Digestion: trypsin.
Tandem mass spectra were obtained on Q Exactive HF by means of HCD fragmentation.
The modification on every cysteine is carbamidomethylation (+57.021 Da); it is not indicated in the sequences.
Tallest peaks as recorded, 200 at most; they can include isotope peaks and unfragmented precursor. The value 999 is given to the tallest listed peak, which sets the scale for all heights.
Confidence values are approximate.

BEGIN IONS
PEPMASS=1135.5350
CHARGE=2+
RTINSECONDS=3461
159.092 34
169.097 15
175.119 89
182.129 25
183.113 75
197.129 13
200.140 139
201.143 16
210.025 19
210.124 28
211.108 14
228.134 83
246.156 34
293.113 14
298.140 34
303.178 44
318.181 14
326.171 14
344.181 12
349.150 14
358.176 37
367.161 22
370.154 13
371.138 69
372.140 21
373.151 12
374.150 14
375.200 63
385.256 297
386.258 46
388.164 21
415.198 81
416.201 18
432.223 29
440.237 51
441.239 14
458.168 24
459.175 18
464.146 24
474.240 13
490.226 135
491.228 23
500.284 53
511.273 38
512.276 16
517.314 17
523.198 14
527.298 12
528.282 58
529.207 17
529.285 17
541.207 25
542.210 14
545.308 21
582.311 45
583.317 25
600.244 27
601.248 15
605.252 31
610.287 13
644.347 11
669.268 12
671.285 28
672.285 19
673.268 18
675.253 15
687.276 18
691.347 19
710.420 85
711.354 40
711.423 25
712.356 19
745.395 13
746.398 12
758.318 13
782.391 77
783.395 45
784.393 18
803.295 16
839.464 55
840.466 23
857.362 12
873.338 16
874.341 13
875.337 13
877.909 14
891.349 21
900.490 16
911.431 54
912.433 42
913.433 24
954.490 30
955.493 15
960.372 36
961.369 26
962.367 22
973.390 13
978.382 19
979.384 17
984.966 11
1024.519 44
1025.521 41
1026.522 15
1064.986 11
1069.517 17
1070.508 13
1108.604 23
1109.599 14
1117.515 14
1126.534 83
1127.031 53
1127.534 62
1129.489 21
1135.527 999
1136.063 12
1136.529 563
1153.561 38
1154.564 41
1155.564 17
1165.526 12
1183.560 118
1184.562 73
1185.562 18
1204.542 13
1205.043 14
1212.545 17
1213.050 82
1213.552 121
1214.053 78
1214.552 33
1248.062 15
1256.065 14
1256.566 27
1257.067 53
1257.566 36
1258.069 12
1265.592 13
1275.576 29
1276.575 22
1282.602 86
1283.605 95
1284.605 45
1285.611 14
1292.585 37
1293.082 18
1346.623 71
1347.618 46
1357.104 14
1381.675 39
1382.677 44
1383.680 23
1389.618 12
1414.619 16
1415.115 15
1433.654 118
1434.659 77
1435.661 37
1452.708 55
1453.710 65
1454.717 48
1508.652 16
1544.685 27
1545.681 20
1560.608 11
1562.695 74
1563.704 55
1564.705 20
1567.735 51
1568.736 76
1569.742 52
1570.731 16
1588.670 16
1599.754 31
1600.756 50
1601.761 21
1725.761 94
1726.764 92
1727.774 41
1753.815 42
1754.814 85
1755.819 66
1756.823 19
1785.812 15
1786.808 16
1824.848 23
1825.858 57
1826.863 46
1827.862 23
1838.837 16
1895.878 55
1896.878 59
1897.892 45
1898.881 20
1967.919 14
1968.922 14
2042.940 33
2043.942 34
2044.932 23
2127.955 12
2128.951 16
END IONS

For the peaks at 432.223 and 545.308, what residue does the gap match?
The residue mass of leucine or isoleucine (L/I) is 113.084, which matches the gap of 113.085.

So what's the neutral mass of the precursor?
2269.055 Da, which is the difference m/z − 1.00728 multiplied by 2.

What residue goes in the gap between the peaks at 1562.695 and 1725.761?
It works out to 163.066, which fits tyrosine (Y) (residue mass 163.063).

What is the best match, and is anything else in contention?
QVFGLYESYGGDDEPIDPLR (prob. 99%)

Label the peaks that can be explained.
175.119 (y1+) | 200.140 (a2+) | 201.143 (a2+ iso1) | 210.124 (b2-H2O+) | 211.108 (b2-NH3+) | 228.134 (b2+) | 293.113 (internal YE) | 318.181 (internal FGL) | 326.171 (internal PID) | 358.176 (b3-NH3+) | 375.200 (b3+) | 385.256 (y3+) | 386.258 (y3+ iso1) | 415.198 (b4-NH3+) | 416.201 (b4-NH3+ iso1) | 432.223 (b4+) | 500.284 (y4+) | 517.314 (a5+) | 527.298 (b5-H2O+) | 528.282 (b5-NH3+) | 529.285 (b5-NH3+ iso1) | 545.308 (b5+) | 691.347 (b6-NH3+) | 710.420 (y6+) | 711.423 (y6+ iso1) | 839.464 (y7+) | 840.466 (y7+ iso1) | 954.490 (y8+) | 955.493 (y8+ iso1) | 1069.517 (y9+) | 1126.534 (y10+) | 1127.534 (y10+ iso1) | 1183.560 (y11+) | 1184.562 (y11+ iso1) | 1185.562 (y11+ iso2) | 1346.623 (y12+) | 1347.618 (y12+ iso1) | 1433.654 (y13+) | 1434.659 (y13+ iso1) | 1435.661 (y13+ iso2) | 1544.685 (y14-H2O+) | 1545.681 (y14-H2O+ iso1) | 1562.695 (y14+) | 1563.704 (y14+ iso1) | 1564.705 (y14+ iso2) | 1725.761 (y15+) | 1726.764 (y15+ iso1) | 1727.774 (y15+ iso2) | 1838.837 (y16+) | 1895.878 (y17+) | 1896.878 (y17+ iso1) | 1897.892 (y17+ iso2) | 1898.881 (y17+ iso3) | 2042.940 (y18+) | 2043.942 (y18+ iso1) | 2044.932 (y18+ iso2)